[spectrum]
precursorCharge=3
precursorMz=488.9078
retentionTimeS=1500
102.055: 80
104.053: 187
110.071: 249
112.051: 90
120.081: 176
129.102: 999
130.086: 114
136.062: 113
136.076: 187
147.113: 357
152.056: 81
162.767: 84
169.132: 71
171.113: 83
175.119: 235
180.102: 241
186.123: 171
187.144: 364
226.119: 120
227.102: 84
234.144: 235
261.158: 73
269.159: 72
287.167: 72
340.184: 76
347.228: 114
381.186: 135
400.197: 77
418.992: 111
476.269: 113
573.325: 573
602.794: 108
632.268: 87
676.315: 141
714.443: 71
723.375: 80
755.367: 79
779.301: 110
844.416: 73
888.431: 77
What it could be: {"IM[Oxidation]GKMEADPELSK": 0.75, "IMGKM[Oxidation]EADPELSK": 0.20}
The site of the modification is ambiguous.
Protein's organism: Homo sapiens | Measured neutral mass: 1463.702 Da
Ion assignments, taking the likeliest candidate: 147.11 [y1 +K] | 234.14 [y2 +S] | 347.23 [y3 +L] | 476.27 [y4 +E] | 573.33 [y5 +P] | 287.17 [y5++] | 888.43 [y8 +EAD] | 602.79 [y11++ +GKM] | 676.32 [y12++ +M[Oxidation]] | 129.10 [y1-H2O] | 130.09 [y1-NH3] | 340.18 [internal PEL] | 102.06 [immonium E] | 104.05 [immonium M]

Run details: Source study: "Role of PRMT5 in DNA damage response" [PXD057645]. Sample: Homo sapiens. The protease used was trypsin. MS instrument: Orbitrap Exploris 240 | fragmentation: HCD.